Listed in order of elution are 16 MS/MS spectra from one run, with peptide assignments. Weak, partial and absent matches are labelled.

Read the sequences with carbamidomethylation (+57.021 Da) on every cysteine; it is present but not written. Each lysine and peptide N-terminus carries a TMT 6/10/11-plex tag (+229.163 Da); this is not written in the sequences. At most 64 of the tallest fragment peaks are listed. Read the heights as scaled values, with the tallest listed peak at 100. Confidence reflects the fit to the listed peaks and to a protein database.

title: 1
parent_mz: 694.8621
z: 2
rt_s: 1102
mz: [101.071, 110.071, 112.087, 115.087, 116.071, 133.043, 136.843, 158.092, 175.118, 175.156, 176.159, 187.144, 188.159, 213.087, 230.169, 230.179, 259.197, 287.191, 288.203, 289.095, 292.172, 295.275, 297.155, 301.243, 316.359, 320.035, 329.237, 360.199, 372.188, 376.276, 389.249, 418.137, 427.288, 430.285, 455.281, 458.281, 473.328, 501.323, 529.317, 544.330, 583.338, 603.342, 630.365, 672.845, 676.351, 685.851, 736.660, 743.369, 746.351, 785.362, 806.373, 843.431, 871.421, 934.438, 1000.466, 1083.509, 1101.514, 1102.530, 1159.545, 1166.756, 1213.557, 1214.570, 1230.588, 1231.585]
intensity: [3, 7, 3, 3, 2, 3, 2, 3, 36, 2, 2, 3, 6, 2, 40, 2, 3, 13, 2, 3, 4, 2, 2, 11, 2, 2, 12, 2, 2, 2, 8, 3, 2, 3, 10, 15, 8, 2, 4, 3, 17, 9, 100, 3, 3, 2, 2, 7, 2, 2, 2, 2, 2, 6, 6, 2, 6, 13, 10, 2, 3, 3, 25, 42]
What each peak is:
cleaved tag	230.17
y1	175.12
b4	583.34
b1	287.19
y9	1102.53
b3	455.28
y3	389.25
b5	743.37
b8	1101.51
b7	1000.47
y7	934.44
Q immonium	101.07
C(cam) immonium	133.04
R-NH3 immonium	112.09
y1-NH3	158.09
a1	259.20
internal CQE	418.14
b8-H2O	1083.51
b6	871.42
precursor-H2O 2+	685.85
a3	427.29
y2	288.20
internal PAQ	297.16
y6	806.37
a6	843.43
Shortlist:
1. GPAQCQETIR, 99%

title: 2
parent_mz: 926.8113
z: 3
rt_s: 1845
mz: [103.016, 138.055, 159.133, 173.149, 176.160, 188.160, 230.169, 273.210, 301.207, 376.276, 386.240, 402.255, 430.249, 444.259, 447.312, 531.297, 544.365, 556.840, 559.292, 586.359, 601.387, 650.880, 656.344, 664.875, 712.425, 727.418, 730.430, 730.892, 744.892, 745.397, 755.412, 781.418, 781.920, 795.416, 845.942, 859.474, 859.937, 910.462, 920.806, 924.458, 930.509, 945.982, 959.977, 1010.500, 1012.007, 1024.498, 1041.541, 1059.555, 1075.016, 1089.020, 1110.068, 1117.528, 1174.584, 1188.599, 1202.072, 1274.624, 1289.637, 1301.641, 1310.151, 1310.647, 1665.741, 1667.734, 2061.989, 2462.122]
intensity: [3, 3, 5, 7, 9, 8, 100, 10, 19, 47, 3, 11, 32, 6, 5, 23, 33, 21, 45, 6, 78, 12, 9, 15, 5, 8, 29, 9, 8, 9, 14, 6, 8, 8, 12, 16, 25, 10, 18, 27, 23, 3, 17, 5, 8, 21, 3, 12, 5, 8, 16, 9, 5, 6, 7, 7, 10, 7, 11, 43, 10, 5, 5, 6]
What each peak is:
cleaved tag	230.17
y4	601.39
y1	376.28
b3	559.29
y3	544.37
b2	430.25
y5	730.43
b12 2+	924.46
b11 2+	859.94
a3	531.30
y7	930.51
b14 2+	1024.50
b6 2+	556.84
b1	301.21
precursor-NH3 3+	920.81
b13 2+	959.98
y6	859.47
y16 2+	1110.07
b8 2+	664.88
b5	755.41
y8	1059.56
a2	402.26
y13	1665.74
a1	273.21
y10	1289.64
b9 2+ 13C	745.40
b4	656.34
b16 2+	1117.53
b15 2+	1089.02
b9 2+	744.89
a5	727.42
y14 2+	1012.01
b10 2+	795.42
y9	1188.60
y17 2+	1174.58
y5-H2O	712.43
y2	447.31
y8-H2O	1041.54
Shortlist:
1. AEEPVKSECTEEAEEGPAK with an M+1 precursor, 99%

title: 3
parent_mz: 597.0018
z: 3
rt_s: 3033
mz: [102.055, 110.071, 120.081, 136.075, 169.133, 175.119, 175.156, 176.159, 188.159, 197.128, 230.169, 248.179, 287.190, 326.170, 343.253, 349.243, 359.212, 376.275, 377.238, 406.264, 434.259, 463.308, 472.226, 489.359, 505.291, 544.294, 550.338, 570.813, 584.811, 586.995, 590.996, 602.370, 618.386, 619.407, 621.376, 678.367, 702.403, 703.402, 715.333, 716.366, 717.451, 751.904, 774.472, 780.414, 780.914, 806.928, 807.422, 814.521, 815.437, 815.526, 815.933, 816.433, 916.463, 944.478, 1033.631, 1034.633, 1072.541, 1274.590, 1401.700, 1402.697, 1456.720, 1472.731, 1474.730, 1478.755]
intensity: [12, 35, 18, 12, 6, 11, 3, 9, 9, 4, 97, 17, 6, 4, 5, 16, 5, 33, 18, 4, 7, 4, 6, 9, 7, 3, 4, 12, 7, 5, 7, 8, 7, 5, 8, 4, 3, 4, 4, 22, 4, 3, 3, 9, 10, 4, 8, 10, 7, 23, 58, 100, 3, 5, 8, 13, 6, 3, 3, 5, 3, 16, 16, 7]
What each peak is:
cleaved tag	230.17
y1	376.28
F immonium	120.08
y4	621.38
b4	618.39
precursor-H2O 3+	591.00
b2	434.26
b3	505.29
b1	287.19
y9	1072.54
y3	550.34
y2	463.31
a2	406.26
y12 2+	678.37
b5	717.45
y7	916.46
b6	774.47
y13 2+	751.90
Shortlist:
1. GFALVGVGSEASSK, carrying a sodium ion in place of a proton (+21.982 Da) at an undetermined site, 90%

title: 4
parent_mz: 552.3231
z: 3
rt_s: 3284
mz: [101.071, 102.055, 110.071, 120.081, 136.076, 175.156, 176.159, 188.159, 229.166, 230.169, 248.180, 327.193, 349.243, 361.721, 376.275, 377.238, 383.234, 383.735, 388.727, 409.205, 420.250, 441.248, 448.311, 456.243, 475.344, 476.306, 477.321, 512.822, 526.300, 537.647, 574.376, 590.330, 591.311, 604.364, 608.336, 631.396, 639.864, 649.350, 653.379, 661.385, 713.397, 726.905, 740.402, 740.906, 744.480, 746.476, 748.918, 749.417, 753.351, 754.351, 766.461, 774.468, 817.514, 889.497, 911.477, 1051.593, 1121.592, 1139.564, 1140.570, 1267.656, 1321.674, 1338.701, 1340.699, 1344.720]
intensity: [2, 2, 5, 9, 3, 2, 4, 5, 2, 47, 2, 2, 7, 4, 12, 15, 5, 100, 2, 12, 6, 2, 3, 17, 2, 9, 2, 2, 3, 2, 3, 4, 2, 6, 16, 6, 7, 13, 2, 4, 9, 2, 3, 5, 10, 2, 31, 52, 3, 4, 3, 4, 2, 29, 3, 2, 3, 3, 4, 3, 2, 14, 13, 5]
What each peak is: no ion series assigned
Shortlist: no confident match

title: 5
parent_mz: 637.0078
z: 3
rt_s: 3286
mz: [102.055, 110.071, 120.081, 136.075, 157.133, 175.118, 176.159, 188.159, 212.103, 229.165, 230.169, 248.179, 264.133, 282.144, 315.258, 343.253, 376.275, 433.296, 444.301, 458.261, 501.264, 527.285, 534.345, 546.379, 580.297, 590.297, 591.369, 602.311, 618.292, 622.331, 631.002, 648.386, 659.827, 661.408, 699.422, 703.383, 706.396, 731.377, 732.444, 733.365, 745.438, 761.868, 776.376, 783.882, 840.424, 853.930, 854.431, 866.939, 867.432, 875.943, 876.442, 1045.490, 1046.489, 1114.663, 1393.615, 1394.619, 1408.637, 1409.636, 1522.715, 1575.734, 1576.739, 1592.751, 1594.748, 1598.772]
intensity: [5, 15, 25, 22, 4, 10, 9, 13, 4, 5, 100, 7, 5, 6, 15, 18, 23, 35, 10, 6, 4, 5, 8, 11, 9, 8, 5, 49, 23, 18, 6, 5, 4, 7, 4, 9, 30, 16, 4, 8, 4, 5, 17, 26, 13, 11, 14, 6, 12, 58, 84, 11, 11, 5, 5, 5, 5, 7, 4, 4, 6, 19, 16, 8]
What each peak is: no ion series assigned
Shortlist: unknown

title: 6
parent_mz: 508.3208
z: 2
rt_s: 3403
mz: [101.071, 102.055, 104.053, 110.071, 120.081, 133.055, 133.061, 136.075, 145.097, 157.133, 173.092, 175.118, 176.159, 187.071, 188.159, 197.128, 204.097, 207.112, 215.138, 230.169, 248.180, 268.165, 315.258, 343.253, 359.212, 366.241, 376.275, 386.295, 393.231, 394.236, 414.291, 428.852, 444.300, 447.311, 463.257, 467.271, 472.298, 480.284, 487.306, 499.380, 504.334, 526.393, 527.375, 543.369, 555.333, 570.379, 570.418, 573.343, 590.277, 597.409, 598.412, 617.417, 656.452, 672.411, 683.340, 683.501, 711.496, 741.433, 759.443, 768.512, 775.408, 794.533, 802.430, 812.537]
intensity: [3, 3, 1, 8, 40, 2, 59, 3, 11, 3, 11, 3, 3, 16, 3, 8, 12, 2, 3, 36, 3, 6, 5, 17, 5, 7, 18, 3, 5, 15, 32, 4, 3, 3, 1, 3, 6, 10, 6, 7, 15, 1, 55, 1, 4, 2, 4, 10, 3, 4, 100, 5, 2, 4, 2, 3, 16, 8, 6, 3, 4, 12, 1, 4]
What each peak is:
b4	598.41
y1	133.06
b3	527.38
cleaved tag	230.17
b2	414.29
b1	343.25
b5	711.50
y2-NH3	187.07
y2	204.10
b6-H2O	794.53
internal TA-CO	145.10
internal TA	173.09
internal IT-H2O	197.13
a3	499.38
a1	315.26
a4	570.42
b6	812.54
a5	683.50
a2	386.30
internal IT	215.14
Shortlist:
1. LAIAITAN, 99%

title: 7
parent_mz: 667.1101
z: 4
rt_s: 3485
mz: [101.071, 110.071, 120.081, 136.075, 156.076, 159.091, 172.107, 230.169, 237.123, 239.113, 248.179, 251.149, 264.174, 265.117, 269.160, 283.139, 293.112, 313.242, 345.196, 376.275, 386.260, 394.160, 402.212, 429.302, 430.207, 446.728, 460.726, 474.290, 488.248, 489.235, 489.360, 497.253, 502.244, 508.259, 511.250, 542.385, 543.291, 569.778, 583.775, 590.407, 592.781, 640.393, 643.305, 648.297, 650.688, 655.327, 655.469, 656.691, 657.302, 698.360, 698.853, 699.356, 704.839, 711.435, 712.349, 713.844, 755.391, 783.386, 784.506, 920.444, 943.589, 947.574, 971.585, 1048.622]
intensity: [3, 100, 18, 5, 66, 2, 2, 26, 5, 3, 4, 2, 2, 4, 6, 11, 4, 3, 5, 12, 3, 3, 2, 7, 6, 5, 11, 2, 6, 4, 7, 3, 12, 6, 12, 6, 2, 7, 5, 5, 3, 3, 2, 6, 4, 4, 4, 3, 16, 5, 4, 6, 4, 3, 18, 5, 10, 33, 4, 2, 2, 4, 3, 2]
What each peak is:
H immonium	110.07
y1	156.08
b5	783.39
cleaved tag	230.17
F immonium	120.08
b4	712.35
b9 2+	657.30
b7 2+	511.25
b7-H2O 2+	502.24
b6 2+	460.73
internal PGQ	283.14
a5	755.39
internal AK	429.30
b9-H2O 2+	648.30
y2	269.16
internal LAK	542.39
internal PGQF	430.21
b2	508.26
b8-H2O 2+	583.78
b10 2+	713.84
internal TY-CO	237.12
y6	698.36
Y immonium	136.08
b1	345.20
internal TY	265.12
b3	655.33
internal YE	293.11
b10-H2O 2+	704.84
internal LLAK	655.47
internal TYE	394.16
Q immonium	101.07
internal KPGQ	640.39
b13 3+	656.69
b8 2+	592.78
internal HT	239.11
internal PGQFI	543.29
b6	920.44
y2-H2O	251.15
Shortlist:
1. DYFGAHTYELLAKPGQFIH, 99%

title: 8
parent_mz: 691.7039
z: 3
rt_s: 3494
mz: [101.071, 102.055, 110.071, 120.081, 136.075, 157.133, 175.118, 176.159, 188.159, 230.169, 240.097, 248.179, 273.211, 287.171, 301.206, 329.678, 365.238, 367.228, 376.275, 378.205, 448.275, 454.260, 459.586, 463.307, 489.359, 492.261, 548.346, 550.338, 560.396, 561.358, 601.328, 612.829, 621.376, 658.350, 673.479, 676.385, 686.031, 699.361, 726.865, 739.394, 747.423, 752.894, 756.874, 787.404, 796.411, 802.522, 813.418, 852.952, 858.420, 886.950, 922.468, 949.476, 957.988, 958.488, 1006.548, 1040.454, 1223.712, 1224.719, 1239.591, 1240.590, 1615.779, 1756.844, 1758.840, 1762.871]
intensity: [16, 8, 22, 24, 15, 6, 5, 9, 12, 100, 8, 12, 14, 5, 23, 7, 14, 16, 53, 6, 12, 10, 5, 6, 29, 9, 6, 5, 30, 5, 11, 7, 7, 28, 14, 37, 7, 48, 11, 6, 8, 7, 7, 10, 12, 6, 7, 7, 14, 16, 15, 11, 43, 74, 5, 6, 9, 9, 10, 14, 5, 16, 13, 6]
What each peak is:
cleaved tag	230.17
y1	376.28
y11 2+	699.36
b4	676.39
F immonium	120.08
b1	301.21
y14 2+	886.95
Q immonium	101.07
a1	273.21
b2	448.28
b5	747.42
y13 2+	813.42
y12 2+	756.87
y4	621.38
precursor-NH3 3+	686.03
y2	463.31
y3	550.34
b3	561.36
Shortlist:
1. AFLDALQNQAEASSK plus a sodium ion in place of a proton (+21.982 Da), site not determined, 90%

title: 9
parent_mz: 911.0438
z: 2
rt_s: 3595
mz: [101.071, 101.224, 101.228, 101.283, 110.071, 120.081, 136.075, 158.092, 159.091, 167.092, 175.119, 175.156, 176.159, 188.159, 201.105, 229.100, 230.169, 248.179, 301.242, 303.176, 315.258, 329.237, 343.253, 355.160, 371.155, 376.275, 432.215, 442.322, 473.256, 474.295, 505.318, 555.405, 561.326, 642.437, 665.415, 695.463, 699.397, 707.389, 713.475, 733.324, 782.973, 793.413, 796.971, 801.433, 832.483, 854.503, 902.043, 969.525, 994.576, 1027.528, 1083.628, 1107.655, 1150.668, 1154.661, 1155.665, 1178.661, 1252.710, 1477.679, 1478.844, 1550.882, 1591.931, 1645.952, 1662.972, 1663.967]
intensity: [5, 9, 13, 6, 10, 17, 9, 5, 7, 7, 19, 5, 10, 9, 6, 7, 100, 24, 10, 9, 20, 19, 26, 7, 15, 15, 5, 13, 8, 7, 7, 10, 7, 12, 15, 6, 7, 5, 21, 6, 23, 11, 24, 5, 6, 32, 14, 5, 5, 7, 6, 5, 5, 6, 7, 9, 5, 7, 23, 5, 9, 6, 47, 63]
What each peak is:
cleaved tag	230.17
b1	343.25
b12 2+	796.97
y13	1478.84
a1	315.26
precursor-H2O 2+	902.04
b10	1178.66
y7	994.58
y8	1107.66
a10	1150.67
Shortlist:
1. LGGSAVISLEGKPL + a sodium ion in place of a proton (+21.982 Da) (site open), 35%
2. other, 65%

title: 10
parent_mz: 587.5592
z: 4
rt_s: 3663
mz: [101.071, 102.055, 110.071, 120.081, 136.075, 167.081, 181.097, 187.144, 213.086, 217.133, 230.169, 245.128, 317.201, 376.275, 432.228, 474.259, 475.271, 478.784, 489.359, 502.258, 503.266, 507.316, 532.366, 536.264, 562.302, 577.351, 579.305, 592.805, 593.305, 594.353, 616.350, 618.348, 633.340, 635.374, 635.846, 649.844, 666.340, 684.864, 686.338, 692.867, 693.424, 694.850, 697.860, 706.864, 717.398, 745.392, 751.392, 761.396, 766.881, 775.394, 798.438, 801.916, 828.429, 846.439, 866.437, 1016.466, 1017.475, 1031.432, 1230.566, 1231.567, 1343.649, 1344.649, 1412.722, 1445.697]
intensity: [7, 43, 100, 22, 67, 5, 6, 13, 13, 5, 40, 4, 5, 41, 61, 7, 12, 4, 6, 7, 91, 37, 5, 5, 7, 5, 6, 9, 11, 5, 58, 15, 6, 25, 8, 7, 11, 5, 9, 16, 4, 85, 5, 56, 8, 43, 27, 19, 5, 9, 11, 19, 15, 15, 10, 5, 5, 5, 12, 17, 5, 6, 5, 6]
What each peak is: no ion series assigned
Shortlist: unidentified

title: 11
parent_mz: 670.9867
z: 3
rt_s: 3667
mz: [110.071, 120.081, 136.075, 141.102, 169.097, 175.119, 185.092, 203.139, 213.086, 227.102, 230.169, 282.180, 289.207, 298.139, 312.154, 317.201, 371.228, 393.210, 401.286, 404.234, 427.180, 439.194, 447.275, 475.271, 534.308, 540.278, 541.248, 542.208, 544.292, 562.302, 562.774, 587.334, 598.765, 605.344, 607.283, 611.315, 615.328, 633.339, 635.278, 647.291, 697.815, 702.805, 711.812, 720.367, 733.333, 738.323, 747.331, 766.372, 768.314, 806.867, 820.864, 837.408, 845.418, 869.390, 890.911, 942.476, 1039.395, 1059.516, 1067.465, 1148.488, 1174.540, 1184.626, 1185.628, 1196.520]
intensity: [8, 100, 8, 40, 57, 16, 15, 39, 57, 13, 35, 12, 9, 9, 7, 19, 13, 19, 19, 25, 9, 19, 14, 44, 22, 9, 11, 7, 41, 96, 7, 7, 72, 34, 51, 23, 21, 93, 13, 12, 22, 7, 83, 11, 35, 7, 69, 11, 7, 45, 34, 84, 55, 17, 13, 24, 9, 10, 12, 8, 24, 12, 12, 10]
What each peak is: no ion series assigned
Shortlist: none found

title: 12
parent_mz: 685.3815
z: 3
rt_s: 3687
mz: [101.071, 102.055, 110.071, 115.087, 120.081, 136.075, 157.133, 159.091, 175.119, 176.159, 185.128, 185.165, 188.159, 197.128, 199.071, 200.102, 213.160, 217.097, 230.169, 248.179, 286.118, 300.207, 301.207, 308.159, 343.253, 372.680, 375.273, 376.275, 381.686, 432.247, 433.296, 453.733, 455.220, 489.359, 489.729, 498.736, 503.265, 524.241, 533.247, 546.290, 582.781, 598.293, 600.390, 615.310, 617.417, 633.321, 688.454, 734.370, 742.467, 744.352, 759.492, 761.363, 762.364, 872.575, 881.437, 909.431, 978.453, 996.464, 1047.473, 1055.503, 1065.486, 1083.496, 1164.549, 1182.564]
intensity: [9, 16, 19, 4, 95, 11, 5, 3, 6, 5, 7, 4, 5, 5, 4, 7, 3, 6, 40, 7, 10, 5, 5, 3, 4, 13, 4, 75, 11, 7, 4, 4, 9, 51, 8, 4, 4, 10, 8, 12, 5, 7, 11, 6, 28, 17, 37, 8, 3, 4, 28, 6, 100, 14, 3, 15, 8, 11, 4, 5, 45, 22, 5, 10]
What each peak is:
b5	762.36
F immonium	120.08
y1	376.28
y2	489.36
b8-H2O	1065.49
cleaved tag	230.17
y4	688.45
y5	759.49
y3	617.42
b8	1083.50
b4	633.32
E immonium	102.06
b6	909.43
y6	872.58
b3	546.29
y3-NH3	600.39
b7	996.46
b9	1182.56
Q immonium	101.07
b7-H2O	978.45
a5	734.37
internal AQ	200.10
internal LA	185.13
b2	432.25
b4-H2O	615.31
b9-H2O	1164.55
b1	301.21
a8	1055.50
internal LA-CO	157.13
internal VL-CO	185.17
b5-H2O	744.35
a6	881.44
y5-NH3	742.47
internal VL	213.16
Shortlist:
1. AMNSEFSSVLAAQLK, 99%

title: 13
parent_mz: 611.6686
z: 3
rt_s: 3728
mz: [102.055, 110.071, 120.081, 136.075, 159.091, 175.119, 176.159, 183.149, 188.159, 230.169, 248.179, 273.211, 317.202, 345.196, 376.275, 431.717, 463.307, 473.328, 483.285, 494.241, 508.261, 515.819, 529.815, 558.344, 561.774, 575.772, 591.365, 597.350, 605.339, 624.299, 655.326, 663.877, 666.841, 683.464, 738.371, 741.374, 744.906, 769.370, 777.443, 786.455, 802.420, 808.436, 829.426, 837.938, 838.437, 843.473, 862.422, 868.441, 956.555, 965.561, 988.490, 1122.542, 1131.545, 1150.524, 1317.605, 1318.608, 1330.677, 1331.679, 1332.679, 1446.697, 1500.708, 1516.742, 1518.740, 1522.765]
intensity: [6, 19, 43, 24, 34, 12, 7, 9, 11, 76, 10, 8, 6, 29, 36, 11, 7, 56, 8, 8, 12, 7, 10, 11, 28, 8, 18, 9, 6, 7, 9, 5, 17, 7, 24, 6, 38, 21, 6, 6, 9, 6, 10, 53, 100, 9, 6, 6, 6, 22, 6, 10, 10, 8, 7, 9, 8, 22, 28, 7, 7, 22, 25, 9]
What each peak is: no ion series assigned
Shortlist: unidentified

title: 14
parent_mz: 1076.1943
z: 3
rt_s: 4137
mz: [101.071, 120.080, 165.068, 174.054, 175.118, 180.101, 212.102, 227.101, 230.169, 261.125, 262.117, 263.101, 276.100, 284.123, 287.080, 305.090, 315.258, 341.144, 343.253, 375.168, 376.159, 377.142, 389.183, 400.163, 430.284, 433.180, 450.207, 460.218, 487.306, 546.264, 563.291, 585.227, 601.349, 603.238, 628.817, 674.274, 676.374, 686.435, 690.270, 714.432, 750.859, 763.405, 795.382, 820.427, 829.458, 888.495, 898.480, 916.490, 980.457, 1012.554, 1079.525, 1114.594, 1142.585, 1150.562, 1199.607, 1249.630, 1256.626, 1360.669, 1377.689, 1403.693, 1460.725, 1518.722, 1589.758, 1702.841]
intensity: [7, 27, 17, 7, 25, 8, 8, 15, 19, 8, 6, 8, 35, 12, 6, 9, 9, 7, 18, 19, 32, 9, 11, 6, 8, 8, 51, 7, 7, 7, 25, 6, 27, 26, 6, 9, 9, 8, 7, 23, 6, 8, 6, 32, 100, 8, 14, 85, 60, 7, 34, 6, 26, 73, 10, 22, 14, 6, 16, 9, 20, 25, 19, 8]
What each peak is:
b6	829.46
b7	916.49
y10	1150.56
y8	980.46
y3	450.21
internal M[+15.9949]Q	276.10
y9	1079.53
y2-NH3	376.16
y7	820.43
F immonium	120.08
b4	601.35
internal PEGGFD	603.24
b9	1142.59
y1	175.12
y4	563.29
b13	1518.72
b5	714.43
y11	1249.63
y13-CH4SO	1460.73
b14	1589.76
internal M[+15.9949]QV	375.17
cleaved tag	230.17
b1	343.25
y12	1377.69
internal PE	227.10
b11	1256.63
b7-H2O	898.48
internal PEG	284.12
internal IM[+15.9949]Q	389.18
b10	1199.61
internal GGFD	377.14
y5	676.37
internal CGS	305.09
b12	1403.69
a1	315.26
internal FD	263.10
a5	686.44
b15	1702.84
b2	430.28
y6	763.41
a7	888.50
internal IM[+15.9949]	261.13
y3-NH3	433.18
internal PEGG	341.14
b3	487.31
Q immonium	101.07
y4-NH3	546.26
internal AIM[+15.9949]Q	460.22
internal GGF	262.12
internal CGS-H2O	287.08
a9	1114.59
y12-NH3	1360.67
Shortlist:
1. ISGNLDSPEGGFDAIM[+15.9949]QVAVCGSLIGW[+31.9898]R, 90%

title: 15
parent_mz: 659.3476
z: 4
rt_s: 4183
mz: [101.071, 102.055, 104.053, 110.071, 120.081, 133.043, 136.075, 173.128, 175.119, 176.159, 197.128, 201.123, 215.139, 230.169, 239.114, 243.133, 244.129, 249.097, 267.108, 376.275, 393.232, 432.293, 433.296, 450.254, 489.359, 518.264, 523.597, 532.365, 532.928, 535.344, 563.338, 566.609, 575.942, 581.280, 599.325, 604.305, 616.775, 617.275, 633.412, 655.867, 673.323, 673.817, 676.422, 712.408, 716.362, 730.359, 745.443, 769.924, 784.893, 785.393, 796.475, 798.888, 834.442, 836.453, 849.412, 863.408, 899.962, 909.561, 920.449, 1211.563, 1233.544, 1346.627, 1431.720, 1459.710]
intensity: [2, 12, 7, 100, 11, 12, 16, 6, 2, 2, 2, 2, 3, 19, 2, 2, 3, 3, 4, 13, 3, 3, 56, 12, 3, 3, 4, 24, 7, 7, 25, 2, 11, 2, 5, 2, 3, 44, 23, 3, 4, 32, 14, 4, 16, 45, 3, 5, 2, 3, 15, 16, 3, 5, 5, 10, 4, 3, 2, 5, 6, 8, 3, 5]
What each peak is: no ion series assigned
Shortlist: no confident match

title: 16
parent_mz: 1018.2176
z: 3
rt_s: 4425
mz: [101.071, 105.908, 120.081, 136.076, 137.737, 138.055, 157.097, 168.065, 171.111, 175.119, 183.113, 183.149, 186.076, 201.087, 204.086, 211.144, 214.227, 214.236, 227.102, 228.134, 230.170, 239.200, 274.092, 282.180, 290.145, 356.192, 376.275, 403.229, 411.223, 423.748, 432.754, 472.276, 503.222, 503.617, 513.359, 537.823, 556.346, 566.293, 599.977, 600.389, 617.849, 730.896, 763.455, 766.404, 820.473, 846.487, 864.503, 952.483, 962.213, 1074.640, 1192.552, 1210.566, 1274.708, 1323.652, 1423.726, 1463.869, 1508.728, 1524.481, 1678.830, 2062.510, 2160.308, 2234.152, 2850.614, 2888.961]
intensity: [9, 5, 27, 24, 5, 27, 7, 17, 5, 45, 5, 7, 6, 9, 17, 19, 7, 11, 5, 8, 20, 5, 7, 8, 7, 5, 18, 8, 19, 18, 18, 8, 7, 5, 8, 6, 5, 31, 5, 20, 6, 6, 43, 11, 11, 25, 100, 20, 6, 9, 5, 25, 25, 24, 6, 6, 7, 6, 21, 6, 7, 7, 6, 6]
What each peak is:
b6	864.50
y1	175.12
b5	763.46
y4	566.29
b6-H2O	846.49
y9	1210.57
b10	1274.71
y10	1323.65
Y immonium	136.08
y14	1678.83
y7	952.48
b4	600.39
cleaved tag	230.17
internal PL	211.14
internal PLAE	411.22
y6	766.40
b8	1074.64
internal AE	201.09
internal LN	228.13
internal PLA	282.18
y3	403.23
b3	513.36
y12	1508.73
y2	290.15
internal VG	157.10
internal PL-CO	183.15
y9-H2O	1192.55
internal GLNA	356.19
internal GL	171.11
Shortlist:
1. LGLSYTPLAEVGLNALEEWSIYIDR with an M+1 precursor, 99%

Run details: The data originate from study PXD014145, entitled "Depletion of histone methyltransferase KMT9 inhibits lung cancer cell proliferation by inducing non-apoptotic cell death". Species: Homo sapiens. The study asks what the histone methyltransferase KMT9 does in lung cancer cells. A549 lung adenocarcinoma cells were transfected with control siRNA or siRNA against KMT9alpha (4 replicates each), and proteomes were compared by TMT multiplexing alongside RNA-Seq and functional assays. Cells lysed in RapiGest/HEPES, reduced (DTT), alkylated (iodoacetamide), two-step trypsin digestion, iST desalting, TMT-10plex labelling, high-pH reversed-phase fractionation; nanoLC C18 on Q Exactive Plus, DDA top-10. The protein sample was treated with trypsin for digestion. The spectra were recorded with HCD fragmentation.